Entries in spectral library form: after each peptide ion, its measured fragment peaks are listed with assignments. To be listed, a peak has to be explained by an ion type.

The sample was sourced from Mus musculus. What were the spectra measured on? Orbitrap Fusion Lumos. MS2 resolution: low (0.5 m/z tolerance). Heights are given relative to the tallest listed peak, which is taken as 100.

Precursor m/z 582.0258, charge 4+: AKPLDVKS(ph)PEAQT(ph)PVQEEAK
129.11	100	y1-H2O
147.07	15	y1
183.10	23	b2-NH3
200.17	20	b2
218.15	12	y2
329.28	7	y3-H2O
442.26	9	y8-H3PO4++
458.15	6	y4-H2O
460.46	9	b8++
476.22	12	y4
506.50	6	y9-H3PO4++
564.33	8	b10-H2O++
573.30	9	b10++
586.39	8	y5-H2O
587.32	18	y5-NH3
588.25	8	y5-NH3 isotope
604.38	27	y5
605.31	10	y5 isotope
606.43	11	y11-H3PO4++ or b6-H2O
703.41	11	y6
800.44	12	y7
801.48	8	y7 isotope
883.45	9	y8-H3PO4
919.45	6	b8
Match confidence: almost certain